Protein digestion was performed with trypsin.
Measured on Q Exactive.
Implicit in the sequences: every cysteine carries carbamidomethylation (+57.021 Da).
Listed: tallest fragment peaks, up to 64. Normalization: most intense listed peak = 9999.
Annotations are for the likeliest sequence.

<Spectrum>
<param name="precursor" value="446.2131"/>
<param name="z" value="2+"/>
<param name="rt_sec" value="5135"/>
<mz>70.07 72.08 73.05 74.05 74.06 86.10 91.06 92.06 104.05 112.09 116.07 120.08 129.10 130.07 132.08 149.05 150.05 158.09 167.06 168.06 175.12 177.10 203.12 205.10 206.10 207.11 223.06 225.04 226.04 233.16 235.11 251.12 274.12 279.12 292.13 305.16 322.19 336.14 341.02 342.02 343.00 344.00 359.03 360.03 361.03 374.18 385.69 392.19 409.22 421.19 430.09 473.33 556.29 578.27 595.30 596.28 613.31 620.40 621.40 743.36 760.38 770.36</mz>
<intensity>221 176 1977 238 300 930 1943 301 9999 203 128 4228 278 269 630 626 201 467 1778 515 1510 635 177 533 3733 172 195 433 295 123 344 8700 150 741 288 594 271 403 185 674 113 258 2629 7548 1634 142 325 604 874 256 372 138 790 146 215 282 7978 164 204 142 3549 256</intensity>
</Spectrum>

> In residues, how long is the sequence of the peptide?
7 residues.

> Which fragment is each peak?
y1 +R (175.12) | y2 +F (322.19) | y3 +S (409.22) | y4 +F (556.29) | y5 +G (613.31) | y6 +F (760.38) | b2 +MF (279.12) | b3 +G (336.14) | y1-NH3 (158.09) | y2-NH3 (305.16) | y3-NH3 (392.19) | y5-H2O (595.30) | y5-NH3 (596.28) | y6-NH3 (743.36) | a2 (251.12) | int. FG-CO (177.10) | int. FG (205.10) | int. FS-CO (207.11) | int. FS (235.11) | int. GFS-H2O (274.12) | int. GFS (292.13) | imm(M) (104.05) | imm(R-NH3) (112.09) | imm(F) (120.08)

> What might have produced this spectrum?
MFGFSFR (high, 99%)

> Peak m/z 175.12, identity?
At m/z 175.12 the ion is y1, which denotes the last residue (R), charge 1+.